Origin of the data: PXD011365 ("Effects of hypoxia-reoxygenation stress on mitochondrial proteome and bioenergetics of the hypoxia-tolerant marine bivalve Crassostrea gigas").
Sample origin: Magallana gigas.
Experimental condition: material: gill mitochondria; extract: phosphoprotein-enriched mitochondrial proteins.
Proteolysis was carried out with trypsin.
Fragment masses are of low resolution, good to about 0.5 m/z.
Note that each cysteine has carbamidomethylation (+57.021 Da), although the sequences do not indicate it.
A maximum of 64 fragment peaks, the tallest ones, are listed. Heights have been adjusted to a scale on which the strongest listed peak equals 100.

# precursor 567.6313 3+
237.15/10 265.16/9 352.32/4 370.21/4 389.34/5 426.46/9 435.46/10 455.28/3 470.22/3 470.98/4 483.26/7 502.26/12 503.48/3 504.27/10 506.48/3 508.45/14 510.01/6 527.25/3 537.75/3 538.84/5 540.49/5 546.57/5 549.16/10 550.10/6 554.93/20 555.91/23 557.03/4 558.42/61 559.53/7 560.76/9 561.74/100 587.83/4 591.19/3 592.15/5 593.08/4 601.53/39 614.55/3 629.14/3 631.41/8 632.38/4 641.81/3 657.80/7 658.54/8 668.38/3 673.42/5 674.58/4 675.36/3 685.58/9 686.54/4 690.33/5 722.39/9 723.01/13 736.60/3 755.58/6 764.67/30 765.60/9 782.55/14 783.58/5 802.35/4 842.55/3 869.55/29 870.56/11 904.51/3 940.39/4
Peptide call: QEEIADRDLELTIR, 99%
Modified residues: none
Elemental formula: C71H121N21O27
Calculated mass: 1699.8741 Da
Precursor mass error: -1.2 ppm
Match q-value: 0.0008
Observed mass: 1699.872 Da
Residues the ladder does not order: Q1-E2, E3-I4, A5-D6, R7-L9, T12-R14
Ions assigned: 389.34 -> y3, 483.26 -> b4-NH3, 502.26 -> y4, 508.45 -> y8++, 561.74 -> parent-H2O+++, 601.53 -> y10++, 631.41 -> y5, 632.38 -> y5 iso1, 668.38 -> b6-H2O, 722.39 -> y12++